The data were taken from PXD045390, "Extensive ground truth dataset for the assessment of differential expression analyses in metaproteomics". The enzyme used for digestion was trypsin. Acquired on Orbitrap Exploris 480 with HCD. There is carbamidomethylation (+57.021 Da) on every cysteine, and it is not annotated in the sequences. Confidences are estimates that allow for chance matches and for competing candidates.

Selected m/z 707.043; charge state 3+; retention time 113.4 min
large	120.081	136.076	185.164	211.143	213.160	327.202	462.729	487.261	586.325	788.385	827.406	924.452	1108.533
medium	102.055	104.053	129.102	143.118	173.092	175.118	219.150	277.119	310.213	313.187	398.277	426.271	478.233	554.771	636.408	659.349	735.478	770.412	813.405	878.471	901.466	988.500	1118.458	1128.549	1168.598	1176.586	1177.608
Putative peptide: LVGGVPIVFEPSPPQDPTNR
Reliability: high, 99%
Elemental formula: C96H151N25O29
Share of listed intensity explained: 64%
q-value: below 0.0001
Order taken from the database: L1-V2, P6-I7, F9-E10, P11-S12, P14-D16, P17-N19
Ion assignments:
m/z 102.055: immonium E
m/z 120.081: immonium F
m/z 175.118: y1
m/z 185.164: a2
m/z 211.143: PI internal
m/z 213.160: b2
m/z 277.119: FE internal
m/z 310.213: VPI internal
m/z 313.187: VGGV internal
m/z 327.202: b4
m/z 398.277: a5
m/z 426.271: b5
m/z 462.729: y8^2
m/z 487.261: y4
m/z 554.771: y10^2
m/z 586.325: PIVFE internal
m/z 636.408: b7
m/z 735.478: b8
m/z 827.406: y7
m/z 924.452: y8
m/z 1108.533: y10
Probable co-eluting peptide: NSVDLGNIMSTSIEDQIQR, 3+, precursor 707.34. Ions: y5 659.349, y6 788.385, b8 813.405, y8 988.500, y10 1176.586